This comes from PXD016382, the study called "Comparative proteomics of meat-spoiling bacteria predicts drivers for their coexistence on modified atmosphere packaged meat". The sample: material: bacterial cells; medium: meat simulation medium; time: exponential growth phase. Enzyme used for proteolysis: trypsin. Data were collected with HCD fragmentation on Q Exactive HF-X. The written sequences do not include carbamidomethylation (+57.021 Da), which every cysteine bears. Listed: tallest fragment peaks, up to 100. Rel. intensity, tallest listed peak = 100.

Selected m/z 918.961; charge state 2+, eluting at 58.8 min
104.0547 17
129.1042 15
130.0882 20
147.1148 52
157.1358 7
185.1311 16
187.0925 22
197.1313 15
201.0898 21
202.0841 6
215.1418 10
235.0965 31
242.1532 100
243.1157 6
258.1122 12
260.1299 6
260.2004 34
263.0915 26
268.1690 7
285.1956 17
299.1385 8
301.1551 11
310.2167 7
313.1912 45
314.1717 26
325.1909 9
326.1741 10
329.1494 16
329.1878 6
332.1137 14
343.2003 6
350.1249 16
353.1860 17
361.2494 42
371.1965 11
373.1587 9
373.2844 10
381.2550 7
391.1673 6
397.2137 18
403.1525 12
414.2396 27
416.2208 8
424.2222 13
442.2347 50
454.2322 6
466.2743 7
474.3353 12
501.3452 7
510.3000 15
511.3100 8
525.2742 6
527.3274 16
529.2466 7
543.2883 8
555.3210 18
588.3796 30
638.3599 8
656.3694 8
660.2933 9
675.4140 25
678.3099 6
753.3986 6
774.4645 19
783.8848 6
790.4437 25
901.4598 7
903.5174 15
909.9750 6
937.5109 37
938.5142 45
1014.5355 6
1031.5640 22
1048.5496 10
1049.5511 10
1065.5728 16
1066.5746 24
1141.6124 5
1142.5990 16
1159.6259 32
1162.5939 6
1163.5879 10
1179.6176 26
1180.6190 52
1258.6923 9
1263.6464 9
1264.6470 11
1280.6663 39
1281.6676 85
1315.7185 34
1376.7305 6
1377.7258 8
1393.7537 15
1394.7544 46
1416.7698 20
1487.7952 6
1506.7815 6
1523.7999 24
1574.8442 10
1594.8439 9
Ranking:
- MMSATGVQQEWSQLLK (confidence 90%)
Modifications: none
Chemical formula: C79H129N21O25S2
Monoisotopic mass: 1835.8910 Da
Matched intensity: 28%
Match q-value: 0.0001
Residues the ladder does not order: Q9-E10
Ions assigned:
m/z 147.11: y1
m/z 260.20: y2
m/z 1315.72: y11
m/z 1159.63: y9
m/z 235.10: a2
m/z 588.38: y5
m/z 263.09: b2
m/z 1031.56: y8
m/z 1416.77: y12
m/z 130.09: y1-NH3
m/z 774.46: y6
m/z 104.05: imm(M)
m/z 350.12: b3
m/z 1142.60: y9-NH3
m/z 129.10: y1-H2O
m/z 332.11: b3-H2O
m/z 403.15: b4-H2O
m/z 1574.84: y14
m/z 373.28: y3
m/z 1258.69: y10
m/z 660.29: b7-H2O
m/z 501.35: y4
m/z 1014.54: y8-NH3
m/z 1487.80: y13
m/z 391.17: int(MSAT)
m/z 329.19: int(SQL)
m/z 260.13: int(SAT)
m/z 678.31: b7
m/z 1141.61: y9-H2O
Probably mixed in: GALAELTNQFDSNLTIK, 2+, precursor 917.99. Ions: b3 242.15, b4 313.19, y3 361.25, b5 442.23, y4 474.34, b6 555.32, b7 656.37, y6 675.41, y7 790.44, y8 937.51, y9 1065.57, y10 1179.62, y11 1280.67, y12 1393.75